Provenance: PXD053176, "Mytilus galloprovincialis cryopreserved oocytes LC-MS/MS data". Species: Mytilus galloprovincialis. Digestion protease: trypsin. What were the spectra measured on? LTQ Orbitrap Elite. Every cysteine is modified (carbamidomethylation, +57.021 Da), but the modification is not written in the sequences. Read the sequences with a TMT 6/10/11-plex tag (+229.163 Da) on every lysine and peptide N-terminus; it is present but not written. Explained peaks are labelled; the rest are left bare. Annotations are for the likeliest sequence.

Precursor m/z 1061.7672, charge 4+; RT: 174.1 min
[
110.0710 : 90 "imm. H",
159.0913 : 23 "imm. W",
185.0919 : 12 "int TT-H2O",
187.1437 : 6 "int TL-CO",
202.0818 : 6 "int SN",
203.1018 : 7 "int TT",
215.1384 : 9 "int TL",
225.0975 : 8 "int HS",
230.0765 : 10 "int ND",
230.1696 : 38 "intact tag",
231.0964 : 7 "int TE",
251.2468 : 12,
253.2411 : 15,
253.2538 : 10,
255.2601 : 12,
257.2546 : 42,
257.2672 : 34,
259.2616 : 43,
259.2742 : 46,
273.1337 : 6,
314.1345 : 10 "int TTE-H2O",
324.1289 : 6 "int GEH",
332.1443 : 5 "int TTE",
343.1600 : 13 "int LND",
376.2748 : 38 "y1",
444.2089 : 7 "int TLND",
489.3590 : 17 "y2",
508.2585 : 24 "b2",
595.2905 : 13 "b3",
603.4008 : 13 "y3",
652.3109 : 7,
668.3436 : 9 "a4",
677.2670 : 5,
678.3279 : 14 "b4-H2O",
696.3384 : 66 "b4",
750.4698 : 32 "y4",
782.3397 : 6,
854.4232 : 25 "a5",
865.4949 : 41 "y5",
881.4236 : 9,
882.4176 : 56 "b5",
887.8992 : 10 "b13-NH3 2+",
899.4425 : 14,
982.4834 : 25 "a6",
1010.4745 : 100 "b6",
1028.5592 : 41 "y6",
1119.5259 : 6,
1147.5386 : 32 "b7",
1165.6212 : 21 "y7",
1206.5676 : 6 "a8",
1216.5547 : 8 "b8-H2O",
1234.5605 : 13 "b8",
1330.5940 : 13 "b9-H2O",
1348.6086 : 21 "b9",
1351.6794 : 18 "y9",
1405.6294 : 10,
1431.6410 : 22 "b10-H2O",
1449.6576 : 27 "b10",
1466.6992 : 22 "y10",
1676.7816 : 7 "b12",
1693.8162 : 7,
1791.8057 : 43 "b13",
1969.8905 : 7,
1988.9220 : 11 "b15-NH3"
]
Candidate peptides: {"YDSTWQHSNTLNDITTEITTNIN(+0.98)GEHYDFNIK": "90%"}
Modifications: deamidation on N23 | Calculated mass: 4243.0388 Da | Share of listed intensity explained: 78% | Backbone bonds with an ion: 20 of 31 | Order not fixed by the main ion series: Y1-D2, L11-N12, I14-I22, G24-E25